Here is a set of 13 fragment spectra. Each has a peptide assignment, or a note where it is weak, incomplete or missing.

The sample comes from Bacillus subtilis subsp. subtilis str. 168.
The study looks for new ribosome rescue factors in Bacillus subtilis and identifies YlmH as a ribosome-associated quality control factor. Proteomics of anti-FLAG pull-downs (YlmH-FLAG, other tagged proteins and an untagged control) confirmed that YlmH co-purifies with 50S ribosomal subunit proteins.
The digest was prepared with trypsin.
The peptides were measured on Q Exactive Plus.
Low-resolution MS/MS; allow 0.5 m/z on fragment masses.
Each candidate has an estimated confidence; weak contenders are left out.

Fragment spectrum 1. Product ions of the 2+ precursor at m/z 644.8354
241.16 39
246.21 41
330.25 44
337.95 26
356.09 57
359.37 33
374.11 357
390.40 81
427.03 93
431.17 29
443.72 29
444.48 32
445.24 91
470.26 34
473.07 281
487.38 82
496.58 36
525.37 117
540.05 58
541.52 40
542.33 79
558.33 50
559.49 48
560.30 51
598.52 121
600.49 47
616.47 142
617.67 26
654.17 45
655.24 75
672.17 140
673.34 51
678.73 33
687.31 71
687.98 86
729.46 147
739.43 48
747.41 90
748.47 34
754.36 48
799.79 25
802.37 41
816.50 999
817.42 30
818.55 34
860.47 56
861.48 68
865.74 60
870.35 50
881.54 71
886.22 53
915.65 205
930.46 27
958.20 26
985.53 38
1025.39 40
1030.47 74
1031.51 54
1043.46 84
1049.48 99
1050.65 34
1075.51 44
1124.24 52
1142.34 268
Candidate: (ac)-DTDVSIEQIVK, 90%
Precursor error: +0.3 ppm
Protein match: Chemotaxis protein CheW (cheW, P39802)
Interpreted peaks: 241.16 (b2-H2O); 246.21 (y2); 356.09 (b3-H2O); 359.37 (y3); 374.11 (b3); 445.24 (a4); 470.26 (y4-NH3); 473.07 (b4); 487.38 (y4); 542.33 (b5-H2O); 560.30 (b5); 616.47 (y5); 617.67 (y5+i); 655.24 (b6-H2O); 729.46 (y6); 802.37 (b7); 816.50 (y7); 817.42 (y7+i); 915.65 (y8); 930.46 (b8); 1025.39 (b9-H2O); 1030.47 (y9); 1031.51 (y9+i); 1043.46 (b9); 1142.34 (b10)

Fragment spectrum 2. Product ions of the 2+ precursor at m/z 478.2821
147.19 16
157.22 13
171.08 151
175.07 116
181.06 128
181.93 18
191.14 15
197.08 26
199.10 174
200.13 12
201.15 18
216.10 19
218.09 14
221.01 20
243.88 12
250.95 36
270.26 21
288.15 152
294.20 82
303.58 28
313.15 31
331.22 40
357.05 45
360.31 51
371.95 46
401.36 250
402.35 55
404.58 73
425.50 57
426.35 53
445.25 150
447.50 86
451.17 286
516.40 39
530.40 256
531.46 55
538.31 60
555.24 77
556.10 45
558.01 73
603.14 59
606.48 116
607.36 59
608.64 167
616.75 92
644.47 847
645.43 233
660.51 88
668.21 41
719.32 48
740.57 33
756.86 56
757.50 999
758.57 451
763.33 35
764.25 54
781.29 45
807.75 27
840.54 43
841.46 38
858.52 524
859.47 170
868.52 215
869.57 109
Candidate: PTINQ(deam)LIR, 99%
Precursor error: -0.2 ppm
Protein match: Small ribosomal subunit protein uS12 (rpsL, P21472)
Interpreted peaks: 171.08 (a2); 175.07 (y1); 181.06 (b2-H2O); 199.10 (b2); 270.26 (y2-H2O); 288.15 (y2); 294.20 (b3-H2O); 401.36 (y3); 402.35 (y3+i); 530.40 (y4); 531.46 (y4+i); 538.31 (b5-NH3); 555.24 (b5); 644.47 (y5); 645.43 (y5+i); 757.50 (y6); 758.57 (y6+i); 763.33 (b7-H2O); 840.54 (y7-H2O); 858.52 (y7); 859.47 (y7+i)

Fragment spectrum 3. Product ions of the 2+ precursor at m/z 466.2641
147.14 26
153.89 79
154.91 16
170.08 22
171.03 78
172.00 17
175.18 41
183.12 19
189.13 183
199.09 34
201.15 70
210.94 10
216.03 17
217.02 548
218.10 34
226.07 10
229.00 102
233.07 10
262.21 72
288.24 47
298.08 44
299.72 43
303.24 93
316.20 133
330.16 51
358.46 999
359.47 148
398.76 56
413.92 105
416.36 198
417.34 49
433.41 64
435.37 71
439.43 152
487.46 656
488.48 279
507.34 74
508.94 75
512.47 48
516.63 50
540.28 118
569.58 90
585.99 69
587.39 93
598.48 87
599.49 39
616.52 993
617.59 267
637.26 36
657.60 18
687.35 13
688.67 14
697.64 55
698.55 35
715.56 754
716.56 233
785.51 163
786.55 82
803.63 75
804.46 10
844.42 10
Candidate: SEVEALRK, 99%
Precursor error: +0.2 ppm
Protein match: Small ribosomal subunit protein uS3 (rpsC, P21465)
Peptide ends: one end was not made by the enzyme
Interpreted peaks: 147.14 (y1); 189.13 (a2); 199.09 (b2-H2O); 217.02 (b2); 288.24 (a3); 303.24 (y2); 316.20 (b3); 358.46 (y6²⁺); 413.92 (y7-H2O²⁺); 416.36 (y3); 487.46 (y4); 488.48 (y4+i); 598.48 (y5-H2O); 616.52 (y5); 617.59 (y5+i); 715.56 (y6); 716.56 (y6+i); 785.51 (b7); 786.55 (b7+i)

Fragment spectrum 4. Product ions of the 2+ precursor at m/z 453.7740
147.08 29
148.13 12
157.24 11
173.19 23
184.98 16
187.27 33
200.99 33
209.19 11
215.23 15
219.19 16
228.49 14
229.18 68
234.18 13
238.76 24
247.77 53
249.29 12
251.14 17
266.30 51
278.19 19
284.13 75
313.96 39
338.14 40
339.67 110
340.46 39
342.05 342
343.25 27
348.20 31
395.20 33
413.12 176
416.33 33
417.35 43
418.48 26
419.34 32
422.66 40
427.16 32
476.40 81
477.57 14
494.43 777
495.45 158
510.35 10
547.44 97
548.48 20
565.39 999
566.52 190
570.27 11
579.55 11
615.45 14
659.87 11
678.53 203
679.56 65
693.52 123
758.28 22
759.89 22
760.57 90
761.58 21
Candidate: (fo)-SLLAPLHK, 90%
Precursor error: -0.0 ppm
Protein match: Large ribosomal subunit protein uL2 (rplB, P42919)
Interpreted peaks: 147.08 (y1); 229.18 (b2); 247.77 (y4²⁺); 266.30 (y2-H2O); 284.13 (y2); 339.67 (y6²⁺); 342.05 (b3); 395.20 (b4-H2O); 413.12 (b4); 476.40 (y4-H2O); 477.57 (y4-H2O+i); 494.43 (y4); 495.45 (y4+i); 547.44 (y5-H2O); 548.48 (y5-H2O+i); 565.39 (y5); 566.52 (y5+i); 678.53 (y6); 679.56 (y6+i); 760.57 (b7); 761.58 (b7+i)

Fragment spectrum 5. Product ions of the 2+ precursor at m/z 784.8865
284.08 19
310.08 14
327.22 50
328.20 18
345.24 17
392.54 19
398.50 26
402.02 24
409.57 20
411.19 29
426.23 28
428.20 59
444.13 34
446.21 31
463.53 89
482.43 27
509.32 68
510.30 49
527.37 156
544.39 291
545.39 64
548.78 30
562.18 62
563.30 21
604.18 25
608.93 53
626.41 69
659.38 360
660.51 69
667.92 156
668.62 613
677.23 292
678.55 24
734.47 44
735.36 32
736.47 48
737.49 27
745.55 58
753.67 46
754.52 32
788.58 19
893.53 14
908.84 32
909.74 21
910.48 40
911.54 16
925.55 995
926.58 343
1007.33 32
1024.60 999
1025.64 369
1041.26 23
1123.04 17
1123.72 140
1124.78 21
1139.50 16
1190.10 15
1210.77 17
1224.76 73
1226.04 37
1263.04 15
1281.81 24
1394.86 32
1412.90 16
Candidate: TNQ(deam)TVVHEDNAAIR, 75% / TN(deam)QTVVHEDNAAIR, 25%
Protein match: Large ribosomal subunit protein uL30 (rpmD, P19947)
Interpreted peaks (best match): 327.22 (b3-H2O); 345.24 (b3); 428.20 (b4-H2O); 446.21 (b4); 463.53 (y8²⁺); 527.37 (b5-H2O or y5-NH3); 544.39 (y5); 545.39 (b5); 626.41 (b6-H2O); 659.38 (y6); 660.51 (y6+i); 668.62 (y12-H2O²⁺); 677.23 (y12²⁺); 734.47 (y13²⁺); 893.53 (b8-NH3); 910.48 (b8); 911.54 (b8+i); 925.55 (y8); 926.58 (y8+i); 1024.60 (y9); 1123.72 (y10); 1124.78 (y10+i); 1224.76 (y11); 1281.81 (b12); 1394.86 (b13)

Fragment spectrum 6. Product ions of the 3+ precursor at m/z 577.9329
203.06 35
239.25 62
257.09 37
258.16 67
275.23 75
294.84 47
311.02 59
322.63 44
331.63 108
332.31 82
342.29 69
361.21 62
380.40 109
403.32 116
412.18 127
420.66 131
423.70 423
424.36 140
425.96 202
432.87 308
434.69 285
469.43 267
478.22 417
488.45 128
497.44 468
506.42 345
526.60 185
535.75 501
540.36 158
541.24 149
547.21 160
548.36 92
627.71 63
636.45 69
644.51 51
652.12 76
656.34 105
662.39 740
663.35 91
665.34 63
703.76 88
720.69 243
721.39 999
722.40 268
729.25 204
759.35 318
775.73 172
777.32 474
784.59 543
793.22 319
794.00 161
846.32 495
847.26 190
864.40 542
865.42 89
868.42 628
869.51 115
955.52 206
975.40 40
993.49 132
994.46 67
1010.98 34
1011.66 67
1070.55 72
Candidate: KQETAYFSDSN(deam)GQQK, 95%
Precursor error: +1.2 ppm
Protein match: Heme-based aerotactic transducer HemAT (hemAT, O07621)
Interpreted peaks: 239.25 (b2-H2O); 258.16 (y2-NH3); 275.23 (y2); 331.63 (y6²⁺); 361.21 (b6²⁺); 380.40 (y7-H2O²⁺); 403.32 (y3); 425.96 (b7-H2O²⁺); 432.87 (y8²⁺); 434.69 (b7²⁺); 469.43 (b8-H2O²⁺); 478.22 (b8²⁺); 506.42 (y9²⁺); 535.75 (b9²⁺); 540.36 (b5-H2O); 656.34 (b12-H2O²⁺); 662.39 (y6); 663.35 (y6+i); 721.39 (b6); 722.40 (b6+i); 729.25 (b13²⁺ or y13-H2O²⁺); 777.32 (y7); 784.59 (b14-H2O²⁺); 793.22 (b14²⁺); 864.40 (y8); 865.42 (y8+i); 868.42 (b7); 869.51 (b7+i); 955.52 (b8); 993.49 (y9-H2O); 1070.55 (b9)

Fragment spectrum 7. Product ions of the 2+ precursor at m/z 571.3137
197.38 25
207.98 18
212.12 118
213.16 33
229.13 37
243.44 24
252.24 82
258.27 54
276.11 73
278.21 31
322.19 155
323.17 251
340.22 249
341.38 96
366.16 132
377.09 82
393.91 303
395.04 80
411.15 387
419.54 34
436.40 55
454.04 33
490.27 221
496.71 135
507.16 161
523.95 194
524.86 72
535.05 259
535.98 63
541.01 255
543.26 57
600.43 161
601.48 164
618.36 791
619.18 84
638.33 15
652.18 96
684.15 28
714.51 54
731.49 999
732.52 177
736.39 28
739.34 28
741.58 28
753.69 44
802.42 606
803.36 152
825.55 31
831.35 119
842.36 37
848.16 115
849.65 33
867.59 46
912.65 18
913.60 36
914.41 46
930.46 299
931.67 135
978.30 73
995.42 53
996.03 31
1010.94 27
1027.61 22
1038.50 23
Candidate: (+26)-ANQAIQTLEK, 75%
Interpreted peaks: 212.12 (b2); 276.11 (y2); 322.19 (b3-H2O); 323.17 (b3-NH3); 340.22 (b3); 366.16 (y6²⁺); 411.15 (b4); 490.27 (y4); 507.16 (b5-NH3); 618.36 (y5); 619.18 (y5+i); 731.49 (y6); 732.52 (y6+i); 736.39 (b7-NH3); 802.42 (y7); 803.36 (y7+i); 912.65 (y8-H2O); 930.46 (y8); 995.42 (b9); 1027.61 (y9-NH3)

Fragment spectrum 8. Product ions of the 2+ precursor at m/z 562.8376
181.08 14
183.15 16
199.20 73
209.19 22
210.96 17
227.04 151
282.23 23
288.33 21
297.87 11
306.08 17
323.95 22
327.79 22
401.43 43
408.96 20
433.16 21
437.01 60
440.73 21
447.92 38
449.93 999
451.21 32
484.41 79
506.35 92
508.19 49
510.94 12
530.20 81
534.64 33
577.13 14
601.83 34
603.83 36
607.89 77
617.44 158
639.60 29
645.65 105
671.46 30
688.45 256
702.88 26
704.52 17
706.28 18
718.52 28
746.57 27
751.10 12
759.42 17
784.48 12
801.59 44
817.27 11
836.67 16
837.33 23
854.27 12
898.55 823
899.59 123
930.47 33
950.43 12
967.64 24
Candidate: (+26)-LSPIASELLR, 70%
Interpreted peaks: 199.20 (a2); 209.19 (b2-H2O); 227.04 (b2); 288.33 (y2); 449.93 (y8²⁺); 508.19 (b5); 530.20 (y4); 617.44 (y5); 671.46 (y6-NH3); 688.45 (y6); 801.59 (y7); 837.33 (b8); 898.55 (y8); 899.59 (y8+i); 967.64 (y9-H2O)

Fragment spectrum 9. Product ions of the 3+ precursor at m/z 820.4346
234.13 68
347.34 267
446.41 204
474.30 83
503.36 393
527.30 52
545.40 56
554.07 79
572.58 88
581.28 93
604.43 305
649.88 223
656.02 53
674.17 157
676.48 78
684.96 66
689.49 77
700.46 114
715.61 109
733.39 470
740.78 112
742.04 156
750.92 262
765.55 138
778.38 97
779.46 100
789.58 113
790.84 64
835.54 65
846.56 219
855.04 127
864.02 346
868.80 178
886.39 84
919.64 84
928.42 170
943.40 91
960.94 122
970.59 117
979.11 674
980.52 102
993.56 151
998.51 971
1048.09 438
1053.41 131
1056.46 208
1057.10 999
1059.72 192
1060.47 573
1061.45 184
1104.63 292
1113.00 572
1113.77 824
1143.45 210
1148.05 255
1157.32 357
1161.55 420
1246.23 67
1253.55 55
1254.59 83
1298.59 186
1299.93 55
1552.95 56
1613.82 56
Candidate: (ac)-LNGFAEGTEVTPELLLETGVISK, 75%
Interpreted peaks: 234.13 (y2); 347.34 (y3); 446.41 (y4); 474.30 (b4); 503.36 (y5); 527.30 (b5-H2O); 545.40 (b5); 572.58 (b11-H2O²⁺); 581.28 (b11²⁺); 604.43 (y6); 649.88 (y12²⁺); 674.17 (b6); 700.46 (y13²⁺); 733.39 (y7); 742.04 (b14-H2O²⁺); 750.92 (b14²⁺); 846.56 (y8); 855.04 (b16-H2O²⁺); 864.02 (b16²⁺); 919.64 (b17-H2O²⁺); 928.42 (b17²⁺); 943.40 (b9-H2O); 979.11 (b18²⁺); 993.56 (y19²⁺); 998.51 (b19-H2O²⁺); 1048.09 (b20-H2O²⁺); 1057.10 (b20²⁺); 1060.47 (b10); 1061.45 (b10+i); 1104.63 (b21-H2O²⁺); 1113.77 (b21²⁺); 1148.05 (b22-H2O²⁺); 1157.32 (b22²⁺); 1161.55 (b11); 1298.59 (y12); 1613.82 (b15)

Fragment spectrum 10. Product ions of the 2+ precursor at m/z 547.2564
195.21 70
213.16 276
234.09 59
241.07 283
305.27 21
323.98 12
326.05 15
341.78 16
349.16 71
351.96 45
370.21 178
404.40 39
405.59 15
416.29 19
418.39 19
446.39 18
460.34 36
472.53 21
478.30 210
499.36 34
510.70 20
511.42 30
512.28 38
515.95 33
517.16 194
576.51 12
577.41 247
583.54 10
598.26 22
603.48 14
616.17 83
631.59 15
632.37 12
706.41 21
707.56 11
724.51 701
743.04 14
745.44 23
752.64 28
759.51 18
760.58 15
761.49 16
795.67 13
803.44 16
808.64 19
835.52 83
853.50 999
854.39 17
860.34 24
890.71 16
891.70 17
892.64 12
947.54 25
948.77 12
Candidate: (+26)-DVEFVEDSK, 85%
Precursor error: +0.7 ppm
Protein match: Small ribosomal subunit protein uS8 (rpsH, P12879)
Interpreted peaks: 213.16 (a2); 234.09 (y2); 241.07 (b2); 349.16 (y3); 370.21 (b3); 460.34 (y4-H2O); 478.30 (y4); 499.36 (b4-H2O); 517.16 (b4); 577.41 (y5); 598.26 (b5-H2O); 616.17 (b5); 706.41 (y6-H2O); 707.56 (y6-H2O+i); 724.51 (y6); 745.44 (b6); 835.52 (y7-H2O); 853.50 (y7); 854.39 (y7+i); 860.34 (b7); 947.54 (b8)

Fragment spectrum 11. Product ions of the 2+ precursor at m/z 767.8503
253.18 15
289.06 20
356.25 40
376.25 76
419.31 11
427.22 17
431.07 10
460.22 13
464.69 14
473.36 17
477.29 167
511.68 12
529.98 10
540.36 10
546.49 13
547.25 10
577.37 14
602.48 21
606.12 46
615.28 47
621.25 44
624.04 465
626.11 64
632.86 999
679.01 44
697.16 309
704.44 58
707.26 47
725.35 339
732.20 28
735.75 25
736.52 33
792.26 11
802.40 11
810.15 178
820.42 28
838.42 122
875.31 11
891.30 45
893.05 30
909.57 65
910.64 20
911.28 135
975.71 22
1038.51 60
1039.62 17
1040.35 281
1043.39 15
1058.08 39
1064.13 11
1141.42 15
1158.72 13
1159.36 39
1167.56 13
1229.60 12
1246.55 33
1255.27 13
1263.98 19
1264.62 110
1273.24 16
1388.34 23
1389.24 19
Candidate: (fo)-IEPEEALTM(ox)TNDK, 90%
Precursor error: -0.5 ppm
Protein match: Uncharacterized protein YabN (yabN, P37556)
Interpreted peaks: 376.25 (y3); 477.29 (y4); 606.12 (y5-H2O); 624.04 (y5); 626.11 (b5); 632.86 (y11²⁺); 697.16 (b6); 707.26 (y6-H2O); 725.35 (y6); 810.15 (b7); 820.42 (y7-H2O); 838.42 (y7); 891.30 (y8-H2O); 909.57 (y8); 910.64 (y8+i); 911.28 (b8); 1038.51 (y9); 1039.62 (y9+i); 1040.35 (b9-H2O); 1159.36 (b10); 1246.55 (y11-H2O); 1264.62 (y11); 1388.34 (b12); 1389.24 (b12+i)

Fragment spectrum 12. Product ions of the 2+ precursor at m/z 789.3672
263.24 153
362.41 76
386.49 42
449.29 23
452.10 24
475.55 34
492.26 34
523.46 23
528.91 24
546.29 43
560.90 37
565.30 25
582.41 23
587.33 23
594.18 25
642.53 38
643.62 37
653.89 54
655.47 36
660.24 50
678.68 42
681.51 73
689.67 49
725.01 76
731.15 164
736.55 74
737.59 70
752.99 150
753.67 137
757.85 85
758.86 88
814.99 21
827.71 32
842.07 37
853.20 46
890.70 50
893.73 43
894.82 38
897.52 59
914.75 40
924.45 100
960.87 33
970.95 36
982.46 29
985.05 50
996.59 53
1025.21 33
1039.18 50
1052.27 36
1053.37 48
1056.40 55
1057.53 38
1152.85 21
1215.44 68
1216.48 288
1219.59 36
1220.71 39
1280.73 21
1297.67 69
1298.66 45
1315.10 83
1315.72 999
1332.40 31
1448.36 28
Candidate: TFNYQAGDVGYVPF, 99%
Precursor error: +0.0 ppm
Protein match: Oxalate decarboxylase OxdC (oxdC, O34714)
Peptide ends: one end was not made by the enzyme
Interpreted peaks: 263.24 (y2); 362.41 (y3); 582.41 (y5); 681.51 (y6); 897.52 (b8); 924.45 (y9); 996.59 (b9); 1053.37 (b10); 1216.48 (b11); 1297.67 (b12-H2O); 1315.72 (b12)

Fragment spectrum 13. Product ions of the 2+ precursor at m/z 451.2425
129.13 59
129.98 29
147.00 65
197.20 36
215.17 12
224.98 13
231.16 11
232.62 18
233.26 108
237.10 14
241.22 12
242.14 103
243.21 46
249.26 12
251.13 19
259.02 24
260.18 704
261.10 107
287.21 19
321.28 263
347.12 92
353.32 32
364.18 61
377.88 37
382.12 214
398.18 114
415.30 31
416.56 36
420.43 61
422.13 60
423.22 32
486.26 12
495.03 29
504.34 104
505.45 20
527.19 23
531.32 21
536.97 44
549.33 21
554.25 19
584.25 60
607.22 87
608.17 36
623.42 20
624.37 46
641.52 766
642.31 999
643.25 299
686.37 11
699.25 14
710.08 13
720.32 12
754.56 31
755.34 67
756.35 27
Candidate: FLHEDLK, 99%
Precursor error: -0.1 ppm
Protein match: Small ribosomal subunit protein uS3 (rpsC, P21465)
Peptide ends: one end was not made by the enzyme
Interpreted peaks: 129.13 (y1-H2O); 147.00 (y1); 233.26 (a2); 242.14 (y2-H2O); 260.18 (y2); 261.10 (b2); 321.28 (y5²⁺); 377.88 (y6²⁺); 398.18 (b3); 504.34 (y4); 505.45 (y4+i); 527.19 (b4); 641.52 (y5); 642.31 (b5); 643.25 (b5+i); 755.34 (b6); 756.35 (b6+i)